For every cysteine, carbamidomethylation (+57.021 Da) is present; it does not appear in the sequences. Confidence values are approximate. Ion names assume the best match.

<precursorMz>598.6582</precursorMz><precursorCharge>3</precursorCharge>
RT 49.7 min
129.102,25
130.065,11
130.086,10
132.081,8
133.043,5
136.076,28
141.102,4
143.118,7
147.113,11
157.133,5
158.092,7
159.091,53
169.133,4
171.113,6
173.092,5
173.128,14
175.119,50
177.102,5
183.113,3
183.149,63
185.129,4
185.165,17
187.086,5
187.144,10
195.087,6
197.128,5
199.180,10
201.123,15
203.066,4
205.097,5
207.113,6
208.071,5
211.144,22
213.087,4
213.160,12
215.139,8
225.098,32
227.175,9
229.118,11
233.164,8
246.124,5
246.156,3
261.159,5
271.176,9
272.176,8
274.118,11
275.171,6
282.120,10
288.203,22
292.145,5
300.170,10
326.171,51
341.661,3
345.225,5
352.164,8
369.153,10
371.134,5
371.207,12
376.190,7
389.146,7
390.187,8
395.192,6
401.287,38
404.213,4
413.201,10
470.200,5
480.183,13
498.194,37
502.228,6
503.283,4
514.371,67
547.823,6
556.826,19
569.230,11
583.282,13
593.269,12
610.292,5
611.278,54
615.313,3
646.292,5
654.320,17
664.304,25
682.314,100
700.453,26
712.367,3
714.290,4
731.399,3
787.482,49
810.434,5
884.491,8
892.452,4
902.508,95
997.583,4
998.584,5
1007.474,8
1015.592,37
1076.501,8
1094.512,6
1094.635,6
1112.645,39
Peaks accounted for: 175.119 y1 +R, 288.203 y2 +L, 401.287 y3 +I, 514.371 y4 +L, 700.453 y5 +W, 787.482 y6 +S, 902.508 y7 +D, 1015.592 y8 +L, 1112.645 y9 +P, 556.826 y9++, 225.098 b2 +SH, 282.120 b3 +G, 369.153 b4 +S, 498.194 b5 +Q(deam), 611.278 b6 +L, 682.314 b7 +A, 341.661 b7++, 390.187 b8++ +P, 892.452 b9 +L, 1007.474 b10 +D, 1094.512 b11 +S, 158.092 y1-NH3, 271.176 y2-NH3, 884.491 y7-H2O, 997.583 y8-H2O, 1094.635 y9-H2O, 547.823 y9-H2O++, 480.183 b5-H2O, 593.269 b6-H2O, 664.304 b7-H2O, 1076.501 b11-H2O, 470.200 a5, 583.282 a6, 654.320 a7, 157.133 int(LA-CO), 183.149 int(PL-CO), 185.129 int(LA), 195.087 int(HG), 199.180 int(LI-CO), 201.123 int(LD-CO), 203.066 int(DS), 211.144 int(PL), 227.175 int(LI), 229.118 int(LD), 246.124 int(SW-CO), 272.176 int(WL-CO), 274.118 int(SW), 300.170 int(WL), 326.171 int(PLD), 371.134 int(DSW-H2O), 389.146 int(DSW), 413.201 int(PLDS), 502.228 int(LDSW), 712.367 int(PLDSWL), 159.091 immonium W, 998.584 y8-H2O M+1
Best match: SHGSQ(deam)LAPLDSWLILR
How sure: firm
Theoretical neutral mass: 1792.9472 Da
Error: +3.1 ppm
Matched intensity: 78%
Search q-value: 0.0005
Protein's organism: Roseburia intestinalis
Observed mass: 1792.953 Da
Residues whose order the peaks leave open: S1-H2

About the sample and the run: The sample is from Roseburia intestinalis L1-82. Recorded for this sample: strain: L1-82; genome: PRJNA30005; medium: YCFA with 0.5% glucose; time: mid-exponential phase. The digest was prepared with trypsin. Mass spectrometer: Q Exactive. Fragmentation method: HCD.